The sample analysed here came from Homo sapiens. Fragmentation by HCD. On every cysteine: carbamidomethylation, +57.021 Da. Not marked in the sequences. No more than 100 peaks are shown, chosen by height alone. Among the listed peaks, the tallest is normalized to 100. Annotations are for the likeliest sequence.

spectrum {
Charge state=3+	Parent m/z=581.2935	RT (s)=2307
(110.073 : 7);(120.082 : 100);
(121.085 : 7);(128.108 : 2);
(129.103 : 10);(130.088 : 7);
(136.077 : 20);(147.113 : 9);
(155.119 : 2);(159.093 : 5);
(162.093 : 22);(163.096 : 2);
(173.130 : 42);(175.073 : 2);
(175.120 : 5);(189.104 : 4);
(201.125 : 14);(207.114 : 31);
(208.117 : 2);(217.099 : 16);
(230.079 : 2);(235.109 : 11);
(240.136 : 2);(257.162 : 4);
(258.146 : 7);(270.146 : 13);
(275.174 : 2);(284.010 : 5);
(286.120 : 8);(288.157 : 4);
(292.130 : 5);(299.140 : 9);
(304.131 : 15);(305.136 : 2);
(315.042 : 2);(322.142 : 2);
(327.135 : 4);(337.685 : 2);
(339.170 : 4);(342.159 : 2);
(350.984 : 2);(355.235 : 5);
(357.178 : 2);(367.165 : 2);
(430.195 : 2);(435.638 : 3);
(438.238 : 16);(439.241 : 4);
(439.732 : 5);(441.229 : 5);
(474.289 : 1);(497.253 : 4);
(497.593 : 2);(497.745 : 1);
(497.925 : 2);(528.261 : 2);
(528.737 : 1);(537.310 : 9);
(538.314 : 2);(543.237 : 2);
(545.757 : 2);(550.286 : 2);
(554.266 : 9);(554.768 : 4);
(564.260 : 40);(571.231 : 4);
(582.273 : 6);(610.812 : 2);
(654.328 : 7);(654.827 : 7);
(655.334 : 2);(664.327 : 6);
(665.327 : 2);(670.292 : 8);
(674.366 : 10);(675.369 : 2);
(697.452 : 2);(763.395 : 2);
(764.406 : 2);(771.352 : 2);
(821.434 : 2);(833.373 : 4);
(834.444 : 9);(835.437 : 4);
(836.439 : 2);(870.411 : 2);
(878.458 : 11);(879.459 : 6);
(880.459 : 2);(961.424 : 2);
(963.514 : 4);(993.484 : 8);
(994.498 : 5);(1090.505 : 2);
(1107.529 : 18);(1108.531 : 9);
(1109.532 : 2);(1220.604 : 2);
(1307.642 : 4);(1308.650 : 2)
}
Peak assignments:
- 147.113: y1 +K
- 275.174: y2 +Q
- 438.238: y3 +Y
- 537.310: y4 +V
- 674.366: y5 +H
- 337.685: y5²⁺
- 821.434: y6 +F
- 878.458: y7 +G
- 439.732: y7²⁺
- 993.484: y8 +D
- 1107.529: y9 +N
- 554.266: y9²⁺
- 1220.604: y10 +I
- 610.812: y10²⁺
- 1307.642: y11 +S
- 654.328: y11²⁺
- 235.109: b2 +FS
- 322.142: b3 +S
- 129.103: y1-H2O
- 130.088: y1-NH3
- 257.162: y2-H2O
- 258.146: y2-NH3
- 1090.505: y9-NH3
- 545.757: y9-NH3²⁺
- 217.099: b2-H2O
- 304.131: b3-H2O
- 207.114: a2
- 173.130: int. SL-CO
- 175.073: int. SS
- 201.125: int. SL
- 230.079: int. ND
- 270.146: int. SSL-H2O
- 288.157: int. SSL
- 292.130: int. YQ
- 342.159: int. GFH
- 430.195: int. SIND
- 441.229: int. GFHV
- 528.261: int. HVYQ
- 110.073: imm(H)
- 120.082: imm(F)
- 136.077: imm(Y)
- 121.085: imm(F) 13C
- 208.117: a2 13C
- 305.136: b3-H2O 13C
- 439.241: y3 13C
- 538.314: y4 13C
- 554.768: y9²⁺ 13C
- 654.827: y11²⁺ 13C
- 655.334: y11²⁺ 13C2
- 675.369: y5 13C
- 879.459: y7 13C
- 880.459: y7 13C2
- 1108.531: y9 13C
- 1109.532: y9 13C2
- 1308.650: y11 13C
Leading candidate: FSSLSINDGFHVYQK - 99%
PTMs: none
Elemental formula: C80H116N20O24
Theoretical neutral mass: 1740.8471 Da
Share of listed intensity explained: 70%
Bonds covered: 13 of 14
Source protein: Activin receptor type-1 (ACVR1, Q04771)
Residues: 54-68
Species: Homo sapiens
Observed mass: 1740.859 Da